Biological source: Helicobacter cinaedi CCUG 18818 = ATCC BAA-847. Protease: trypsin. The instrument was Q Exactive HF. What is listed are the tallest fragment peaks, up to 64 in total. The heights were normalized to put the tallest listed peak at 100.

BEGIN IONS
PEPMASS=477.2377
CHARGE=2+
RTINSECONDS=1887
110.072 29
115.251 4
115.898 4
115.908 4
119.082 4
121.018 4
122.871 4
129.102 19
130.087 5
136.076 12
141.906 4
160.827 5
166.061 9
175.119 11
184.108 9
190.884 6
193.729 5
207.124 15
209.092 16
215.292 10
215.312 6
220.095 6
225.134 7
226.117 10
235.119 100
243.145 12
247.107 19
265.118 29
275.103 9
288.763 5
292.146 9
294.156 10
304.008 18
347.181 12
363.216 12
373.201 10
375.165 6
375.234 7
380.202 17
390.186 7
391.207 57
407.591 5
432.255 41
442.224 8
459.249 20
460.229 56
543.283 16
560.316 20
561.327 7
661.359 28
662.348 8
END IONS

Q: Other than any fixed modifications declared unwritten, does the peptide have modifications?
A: No, there is none to report.

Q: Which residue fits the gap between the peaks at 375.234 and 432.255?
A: The match is glycine (G): gap 57.021, residue mass 57.021.

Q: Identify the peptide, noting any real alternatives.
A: EYTQGSLR
Confidence: 0.99

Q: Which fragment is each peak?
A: [(136.076, "immonium Y"), (175.119, "y1+"), (265.118, "a2+"), (275.103, "b2-H2O+"), (375.234, "y3+"), (432.255, "y4+"), (543.283, "y5-NH3+"), (560.316, "y5+"), (661.359, "y6+")]

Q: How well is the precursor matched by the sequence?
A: That is an error of -0.6 ppm, since the calculated m/z is 477.2380.